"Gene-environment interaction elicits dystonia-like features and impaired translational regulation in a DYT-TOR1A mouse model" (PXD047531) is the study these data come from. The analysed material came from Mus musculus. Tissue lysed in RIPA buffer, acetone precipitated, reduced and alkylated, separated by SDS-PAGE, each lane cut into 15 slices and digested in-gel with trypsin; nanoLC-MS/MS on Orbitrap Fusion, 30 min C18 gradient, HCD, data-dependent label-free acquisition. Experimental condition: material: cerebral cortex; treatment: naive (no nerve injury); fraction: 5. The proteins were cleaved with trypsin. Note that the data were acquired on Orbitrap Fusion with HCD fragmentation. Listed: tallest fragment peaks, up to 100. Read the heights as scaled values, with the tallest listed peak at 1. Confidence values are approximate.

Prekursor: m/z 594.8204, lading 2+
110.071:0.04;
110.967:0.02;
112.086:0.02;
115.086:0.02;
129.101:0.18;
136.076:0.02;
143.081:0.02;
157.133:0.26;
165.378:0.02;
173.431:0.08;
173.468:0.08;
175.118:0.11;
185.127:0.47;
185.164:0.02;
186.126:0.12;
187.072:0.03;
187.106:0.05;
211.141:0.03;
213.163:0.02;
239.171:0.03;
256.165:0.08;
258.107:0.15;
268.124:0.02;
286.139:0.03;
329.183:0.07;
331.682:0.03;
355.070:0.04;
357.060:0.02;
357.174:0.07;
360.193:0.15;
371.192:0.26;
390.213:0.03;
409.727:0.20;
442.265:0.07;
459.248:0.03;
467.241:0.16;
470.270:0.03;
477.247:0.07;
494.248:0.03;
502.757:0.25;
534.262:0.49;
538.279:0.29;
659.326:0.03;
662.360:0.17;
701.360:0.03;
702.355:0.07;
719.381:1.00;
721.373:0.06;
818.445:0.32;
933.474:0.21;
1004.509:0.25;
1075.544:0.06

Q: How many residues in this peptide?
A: 12 amino acid residues.

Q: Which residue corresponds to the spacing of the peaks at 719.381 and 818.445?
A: It works out to 99.064, which fits valine (V) (residue mass 99.068).

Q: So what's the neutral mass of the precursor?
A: 1187.626 Da, where the mass equals 2 times (m/z − 1.00728).

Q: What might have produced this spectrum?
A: LAADVGKGSSQR
Certainty: very high
Other possibilities: n/a

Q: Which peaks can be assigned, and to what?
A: 112.086 imm R-NH3, 115.086 int AA-CO, 143.081 int AA, 157.133 a2, 175.118 y1, 185.127 b2, 187.072 int AD, 256.165 b3, 258.107 int AAD, 286.139 int ADV, 331.682 y6(2+), 357.174 int AADV, 360.193 y7(2+), 371.192 b4, 390.213 y3, 409.727 y8(2+), 467.241 y9(2+), 477.247 y4, 494.248 y10-NH3(2+), 502.757 y10(2+), 534.262 y5, 538.279 y11(2+), 662.360 y6, 701.360 y7-H2O, 702.355 y7-NH3, 719.381 y7, 818.445 y8, 933.474 y9, 1004.509 y10, 1075.544 y11

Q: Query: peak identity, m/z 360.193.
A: m/z: 360.193 | Ion: y7(2+) | Description: the last 7 residues (GKGSSQR), charge 2+

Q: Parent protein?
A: ADP/ATP translocase 1 (Slc25a4, P48962), residues 141 to 152.